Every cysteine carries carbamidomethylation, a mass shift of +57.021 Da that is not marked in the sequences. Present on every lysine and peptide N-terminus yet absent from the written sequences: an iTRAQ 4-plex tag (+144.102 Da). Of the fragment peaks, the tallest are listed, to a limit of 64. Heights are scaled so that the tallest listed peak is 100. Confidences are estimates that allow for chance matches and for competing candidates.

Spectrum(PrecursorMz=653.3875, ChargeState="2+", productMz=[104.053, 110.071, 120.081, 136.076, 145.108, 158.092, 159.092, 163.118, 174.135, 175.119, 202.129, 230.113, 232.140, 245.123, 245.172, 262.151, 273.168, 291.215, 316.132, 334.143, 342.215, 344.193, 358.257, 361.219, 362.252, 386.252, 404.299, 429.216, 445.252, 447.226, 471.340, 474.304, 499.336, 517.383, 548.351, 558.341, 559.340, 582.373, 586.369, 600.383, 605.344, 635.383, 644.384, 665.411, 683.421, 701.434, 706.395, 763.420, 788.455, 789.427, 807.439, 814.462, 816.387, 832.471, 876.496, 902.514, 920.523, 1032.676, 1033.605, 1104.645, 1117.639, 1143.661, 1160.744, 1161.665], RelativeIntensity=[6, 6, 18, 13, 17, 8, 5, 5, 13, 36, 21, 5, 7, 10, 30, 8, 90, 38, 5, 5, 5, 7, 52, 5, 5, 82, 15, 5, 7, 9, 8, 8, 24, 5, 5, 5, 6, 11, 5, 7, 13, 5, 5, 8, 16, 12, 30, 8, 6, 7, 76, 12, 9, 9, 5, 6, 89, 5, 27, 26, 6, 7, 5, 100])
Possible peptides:
* GAILTTMLVSR (confidence 99%)
Chemical formula: C54[13C]3H104N15[15N]O16S
Matched intensity: 71%
From protein: Calcium/calmodulin-dependent protein kinase type II subunit gamma (Camk2g, Q923T9)
Position in protein: 302-312
Species: Mus musculus
Residues the ladder does not order: none
Assignments: 104.053: imm M | 145.108: tag ion | 158.092: y1-NH3 | 174.135: a1 | 175.119: y1 | 202.129: b1 | 245.123: y2-NH3 | 245.172: a2 | 262.151: y2 | 273.168: b2 | 316.132: internal TTM-H2O | 334.143: internal TTM | 344.193: y3-NH3 | 358.257: a3 | 361.219: y3 | 386.252: b3 | 447.226: internal LTTM | 471.340: a4 | 474.304: y4 | 499.336: b4 | 582.373: b5-H2O | 600.383: b5 | 605.344: y5 | 644.384: parent-H2O^2 | 683.421: b6-H2O | 701.434: b6 | 706.395: y6 | 789.427: y7-H2O | 807.439: y7 | 814.462: b7-H2O | 832.471: b7 | 902.514: y8-H2O | 920.523: y8 | 1033.605: y9 | 1104.645: y10

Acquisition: This sample is of Mus musculus origin. Sample conditions: material: sperm; itraq mix: Cmtm4 knockout and wild type. Protein cleavage by trypsin. MS instrument: Q Exactive.